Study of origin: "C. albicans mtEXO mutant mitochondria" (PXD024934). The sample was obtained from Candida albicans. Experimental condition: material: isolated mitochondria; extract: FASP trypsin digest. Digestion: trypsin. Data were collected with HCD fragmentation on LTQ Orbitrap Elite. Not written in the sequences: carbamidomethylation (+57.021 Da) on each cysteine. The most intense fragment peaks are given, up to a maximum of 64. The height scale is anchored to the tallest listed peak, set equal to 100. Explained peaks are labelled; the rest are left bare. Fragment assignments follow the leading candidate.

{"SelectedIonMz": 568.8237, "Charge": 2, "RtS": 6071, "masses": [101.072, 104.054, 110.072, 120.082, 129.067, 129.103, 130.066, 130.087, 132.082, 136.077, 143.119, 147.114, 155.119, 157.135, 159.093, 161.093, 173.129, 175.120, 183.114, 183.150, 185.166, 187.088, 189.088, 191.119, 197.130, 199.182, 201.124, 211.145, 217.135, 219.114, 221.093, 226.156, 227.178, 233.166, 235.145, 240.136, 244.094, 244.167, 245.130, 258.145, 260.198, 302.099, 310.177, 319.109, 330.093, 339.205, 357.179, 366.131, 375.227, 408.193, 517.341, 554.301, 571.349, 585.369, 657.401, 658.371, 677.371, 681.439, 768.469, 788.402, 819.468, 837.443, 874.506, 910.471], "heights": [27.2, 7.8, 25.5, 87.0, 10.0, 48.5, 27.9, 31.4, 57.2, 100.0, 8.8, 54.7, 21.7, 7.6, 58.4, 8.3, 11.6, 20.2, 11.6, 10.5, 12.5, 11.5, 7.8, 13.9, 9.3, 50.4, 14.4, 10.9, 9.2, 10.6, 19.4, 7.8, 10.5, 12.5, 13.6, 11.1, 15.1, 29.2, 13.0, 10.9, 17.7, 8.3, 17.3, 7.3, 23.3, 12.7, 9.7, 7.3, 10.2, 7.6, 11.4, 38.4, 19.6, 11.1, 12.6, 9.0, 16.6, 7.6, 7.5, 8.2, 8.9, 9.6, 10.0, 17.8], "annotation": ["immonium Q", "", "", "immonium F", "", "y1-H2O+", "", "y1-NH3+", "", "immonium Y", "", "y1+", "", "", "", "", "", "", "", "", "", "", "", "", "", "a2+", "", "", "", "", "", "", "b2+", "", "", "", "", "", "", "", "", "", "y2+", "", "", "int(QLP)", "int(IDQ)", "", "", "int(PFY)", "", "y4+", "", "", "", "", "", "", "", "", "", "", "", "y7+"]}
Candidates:
#1 LIDQLPFYK (very high, 98%)
PTMs: none | Calculated mass: 1135.6277 Da | Share of listed intensity explained: 41% | Cleavages seen: 4 of 8 | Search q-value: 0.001 | Protein match: XPG-I domain-containing protein (CAALFM_C403290WA, A0A1D8PLT5) | Residues: 774-782 | Order taken from the database: D3-L5, P6-F7